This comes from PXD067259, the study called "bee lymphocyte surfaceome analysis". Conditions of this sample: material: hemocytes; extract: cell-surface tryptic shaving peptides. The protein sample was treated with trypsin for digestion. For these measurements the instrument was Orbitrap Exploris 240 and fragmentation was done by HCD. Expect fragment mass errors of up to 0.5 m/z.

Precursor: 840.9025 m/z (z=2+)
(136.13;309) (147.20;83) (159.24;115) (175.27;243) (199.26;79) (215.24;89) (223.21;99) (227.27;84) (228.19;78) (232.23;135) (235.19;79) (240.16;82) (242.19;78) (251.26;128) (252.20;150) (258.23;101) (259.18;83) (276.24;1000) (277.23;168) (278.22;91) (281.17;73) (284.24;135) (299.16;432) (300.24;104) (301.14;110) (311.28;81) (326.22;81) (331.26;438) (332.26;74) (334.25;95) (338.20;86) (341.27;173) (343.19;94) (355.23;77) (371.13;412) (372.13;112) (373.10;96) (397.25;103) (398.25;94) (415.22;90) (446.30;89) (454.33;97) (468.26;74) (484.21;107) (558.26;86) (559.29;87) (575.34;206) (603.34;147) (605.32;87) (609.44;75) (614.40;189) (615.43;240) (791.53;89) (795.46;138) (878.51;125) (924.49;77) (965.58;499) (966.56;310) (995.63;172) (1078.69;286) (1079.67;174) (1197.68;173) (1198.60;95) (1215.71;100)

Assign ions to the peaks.
136.13 immonium Y; 159.24 immonium W; 175.27 y1; 258.23 y2-H2O; 276.24 y2; 334.25 b3-H2O; 575.34 a5; 603.34 b5; 605.32 y5; 791.53 y6; 878.51 y7; 965.58 y8; 966.56 y8 isotope; 1078.69 y9; 1079.67 y9 isotope; 1197.68 y10-H2O; 1198.60 y10-H2O isotope; 1215.71 y10

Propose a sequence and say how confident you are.
STYNHLSSWLTDTR 0.99

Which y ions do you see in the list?
y1, y2, y5, y6, y7, y8, y9 and y10.

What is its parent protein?
Ras-related protein Rab-14 (LOC413614, A0A7M7R8L8), residues 97 to 110.